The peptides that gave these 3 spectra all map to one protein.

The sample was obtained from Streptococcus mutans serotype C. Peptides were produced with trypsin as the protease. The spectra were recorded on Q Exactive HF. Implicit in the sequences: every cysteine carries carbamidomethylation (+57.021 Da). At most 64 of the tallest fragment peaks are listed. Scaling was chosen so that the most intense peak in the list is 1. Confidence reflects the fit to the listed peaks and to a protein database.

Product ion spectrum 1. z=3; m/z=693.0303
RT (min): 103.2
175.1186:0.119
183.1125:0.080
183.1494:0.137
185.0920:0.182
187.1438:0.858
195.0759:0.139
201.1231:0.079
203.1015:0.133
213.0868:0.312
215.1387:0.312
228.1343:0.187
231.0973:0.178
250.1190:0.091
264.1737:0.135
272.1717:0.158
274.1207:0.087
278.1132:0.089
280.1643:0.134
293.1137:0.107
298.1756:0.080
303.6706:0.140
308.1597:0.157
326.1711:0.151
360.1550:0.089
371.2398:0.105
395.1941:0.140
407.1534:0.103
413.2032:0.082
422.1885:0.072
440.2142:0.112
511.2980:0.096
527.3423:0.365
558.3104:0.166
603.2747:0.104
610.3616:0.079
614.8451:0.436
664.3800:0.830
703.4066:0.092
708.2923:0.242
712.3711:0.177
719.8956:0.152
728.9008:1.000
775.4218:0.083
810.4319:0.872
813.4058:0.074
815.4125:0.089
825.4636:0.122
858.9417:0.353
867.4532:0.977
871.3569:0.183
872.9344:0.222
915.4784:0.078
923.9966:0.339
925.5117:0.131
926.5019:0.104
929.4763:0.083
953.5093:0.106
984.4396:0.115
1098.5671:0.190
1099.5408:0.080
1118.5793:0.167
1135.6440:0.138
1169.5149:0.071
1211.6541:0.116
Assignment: ETINYEVLCLISDRVPR 0.99
Fragment matches: y(1) at 175.12 | internal-IS-H2O at 183.11 | internal-TI-CO at 187.14 | internal-IS at 201.12 | a(2) at 203.10 | b(2)-H2O at 213.09 | internal-TI at 215.14 | internal-IN at 228.13 | b(2) at 231.10 | internal-NY-CO at 250.12 | y(4)^2+ at 264.17 | y(2) at 272.17 | internal-LC at 274.12 | internal-NY at 278.11 | internal-YE at 293.11 | b(3)-H2O at 326.17 | y(3) at 371.24 | internal-NYE at 407.15 | b(4)-H2O at 440.21 | y(4) at 527.34 | b(5)-H2O at 603.27 | y(10)^2+ at 614.85 | y(11)^2+ at 664.38 | y(6)-NH3 at 712.37 | y(12)-H2O^2+ at 719.90 | y(12)^2+ at 728.90 | y(13)^2+ at 810.43 | y(7)-NH3 at 825.46 | y(14)-NH3^2+ at 858.94 | y(14)^2+ at 867.45 | y(15)-NH3^2+ at 915.48 | y(15)^2+ at 924.00 | y(9)-NH3 at 1098.57 | y(10)-NH3 at 1211.65

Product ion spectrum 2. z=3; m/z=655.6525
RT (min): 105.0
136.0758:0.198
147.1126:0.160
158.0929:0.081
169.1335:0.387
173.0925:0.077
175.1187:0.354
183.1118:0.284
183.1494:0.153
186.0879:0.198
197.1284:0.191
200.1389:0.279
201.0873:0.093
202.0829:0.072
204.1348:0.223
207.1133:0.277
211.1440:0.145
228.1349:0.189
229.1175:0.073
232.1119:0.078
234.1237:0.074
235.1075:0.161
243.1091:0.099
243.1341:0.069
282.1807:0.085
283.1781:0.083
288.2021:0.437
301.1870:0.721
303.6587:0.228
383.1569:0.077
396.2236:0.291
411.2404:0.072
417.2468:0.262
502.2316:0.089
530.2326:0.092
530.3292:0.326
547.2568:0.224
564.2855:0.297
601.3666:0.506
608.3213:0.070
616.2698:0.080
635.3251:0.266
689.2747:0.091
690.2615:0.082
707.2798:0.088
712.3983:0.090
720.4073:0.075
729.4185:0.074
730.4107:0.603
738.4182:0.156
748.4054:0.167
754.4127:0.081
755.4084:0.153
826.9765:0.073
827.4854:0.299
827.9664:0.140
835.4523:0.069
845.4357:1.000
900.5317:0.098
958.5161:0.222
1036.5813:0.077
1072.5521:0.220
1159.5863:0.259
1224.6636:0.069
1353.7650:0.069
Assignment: QVDGFCVSNLDEALELR 0.99
Fragment matches: y(1)-NH3 at 158.09 | internal-EA-CO at 173.09 | y(1) at 175.12 | a(2) at 200.14 | internal-EA at 201.09 | internal-SN at 202.08 | b(2) at 228.13 | internal-LD at 229.12 | internal-LE at 243.13 | y(2) at 288.20 | y(5)^2+ at 301.19 | b(4)-NH3 at 383.16 | y(3) at 417.25 | b(5)-NH3 at 530.23 | y(4) at 530.33 | b(5) at 547.26 | y(5) at 601.37 | b(6)-H2O at 689.27 | b(6)-NH3 at 690.26 | b(6) at 707.28 | y(6)-H2O at 712.40 | y(6) at 730.41 | y(7) at 845.44 | y(8) at 958.52 | y(9) at 1072.55 | y(10) at 1159.59

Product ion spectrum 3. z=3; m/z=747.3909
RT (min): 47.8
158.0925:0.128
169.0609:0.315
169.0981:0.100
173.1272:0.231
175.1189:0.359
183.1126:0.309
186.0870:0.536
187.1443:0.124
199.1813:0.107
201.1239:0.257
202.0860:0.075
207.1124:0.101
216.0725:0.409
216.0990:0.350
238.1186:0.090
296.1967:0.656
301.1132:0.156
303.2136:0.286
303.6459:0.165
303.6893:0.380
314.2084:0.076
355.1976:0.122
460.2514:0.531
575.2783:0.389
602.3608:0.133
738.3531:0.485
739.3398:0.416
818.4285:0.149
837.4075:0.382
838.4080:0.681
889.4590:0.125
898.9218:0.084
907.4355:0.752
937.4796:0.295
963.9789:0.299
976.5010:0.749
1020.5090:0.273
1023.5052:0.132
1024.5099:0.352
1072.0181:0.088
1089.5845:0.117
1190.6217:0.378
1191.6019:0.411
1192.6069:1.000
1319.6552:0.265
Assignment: VTLIGQDGHETISATDVAEKR 0.99
Fragment matches: y(1)-NH3 at 158.09 | a(2) at 173.13 | y(1) at 175.12 | b(2)-H2O at 183.11 | internal-GQ at 186.09 | b(2) at 201.12 | b(3)-H2O at 296.20 | internal-GQD at 301.11 | y(2) at 303.21 | b(3) at 314.21 | y(5) at 602.36 | y(7) at 818.43 | y(8) at 889.46 | y(17)-NH3^2+ at 898.92 | y(17)^2+ at 907.44 | y(18)^2+ at 963.98 | y(9) at 976.50 | y(19)^2+ at 1020.51 | b(20)-H2O^2+ at 1024.51 | y(10) at 1089.58 | y(11) at 1190.62 | y(12) at 1319.66

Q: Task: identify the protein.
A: Alanine racemase (alr, Q8DSF4).

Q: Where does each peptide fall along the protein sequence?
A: QVDGFCVSNLDEALELR (58-74), VTLIGQDGHETISATDVAEKR (327-347), ETINYEVLCLISDRVPR (348-364).

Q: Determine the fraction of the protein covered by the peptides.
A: 15% (55 of 371 residues).